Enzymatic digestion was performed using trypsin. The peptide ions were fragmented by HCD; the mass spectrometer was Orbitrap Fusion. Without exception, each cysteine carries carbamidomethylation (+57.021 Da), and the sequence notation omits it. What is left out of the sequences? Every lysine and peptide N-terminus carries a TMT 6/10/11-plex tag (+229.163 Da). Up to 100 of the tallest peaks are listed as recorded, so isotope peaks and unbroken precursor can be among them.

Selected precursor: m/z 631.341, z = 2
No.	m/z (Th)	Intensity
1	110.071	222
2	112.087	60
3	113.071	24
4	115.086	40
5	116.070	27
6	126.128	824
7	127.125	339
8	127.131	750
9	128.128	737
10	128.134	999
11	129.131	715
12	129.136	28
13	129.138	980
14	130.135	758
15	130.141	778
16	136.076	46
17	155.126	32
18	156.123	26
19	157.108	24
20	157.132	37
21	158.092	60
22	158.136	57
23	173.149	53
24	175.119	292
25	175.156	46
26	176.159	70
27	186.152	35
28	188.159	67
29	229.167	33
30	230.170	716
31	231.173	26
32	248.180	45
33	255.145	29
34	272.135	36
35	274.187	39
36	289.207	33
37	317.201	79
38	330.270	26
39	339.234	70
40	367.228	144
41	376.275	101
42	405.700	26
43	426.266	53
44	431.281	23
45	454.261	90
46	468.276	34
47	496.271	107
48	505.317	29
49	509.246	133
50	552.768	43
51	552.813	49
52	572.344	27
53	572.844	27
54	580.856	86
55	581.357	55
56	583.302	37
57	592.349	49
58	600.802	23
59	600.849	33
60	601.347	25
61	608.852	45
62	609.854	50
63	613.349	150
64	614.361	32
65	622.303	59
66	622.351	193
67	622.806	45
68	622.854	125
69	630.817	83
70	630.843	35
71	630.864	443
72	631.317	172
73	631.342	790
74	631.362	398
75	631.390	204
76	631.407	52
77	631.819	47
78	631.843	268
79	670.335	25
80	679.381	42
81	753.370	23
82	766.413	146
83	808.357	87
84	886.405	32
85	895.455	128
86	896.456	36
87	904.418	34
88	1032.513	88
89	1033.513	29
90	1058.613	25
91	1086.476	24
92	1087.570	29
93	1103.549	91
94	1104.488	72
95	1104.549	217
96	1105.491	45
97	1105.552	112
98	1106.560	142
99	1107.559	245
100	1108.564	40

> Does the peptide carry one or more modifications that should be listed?
No, none.

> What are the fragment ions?
imm. H (110.07) | tag reporter (126.13) | tag reporter (127.13) | tag reporter (127.13) | tag reporter (128.13) | tag reporter (128.13) | tag reporter (129.13) | tag reporter (129.14) | tag reporter (129.14) | tag reporter (130.14) | tag reporter (130.14) | intact tag (230.17) | intact tag 13C (231.17) | a(1) (339.23) | b(1) (367.23) | y(1) (376.28) | a(2) (468.28) | b(2) (496.27) | y(2) (505.32) | b(3) (583.30) | y(3) (592.35) | p++ (631.34) | b(4) (670.34) | y(4) (679.38) | y(5) (766.41) | b(6) (886.41) | y(6) (895.46) | y(6) 13C (896.46)

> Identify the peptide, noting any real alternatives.
- HESSSEK 0.99

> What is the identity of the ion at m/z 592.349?
The signal at m/z 592.349 corresponds to y(3), namely the last 3 residues (SEK), charge 1+.

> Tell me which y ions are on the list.
y1, y2, y3, y4, y5 and y6.

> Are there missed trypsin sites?
Missed sites: 0.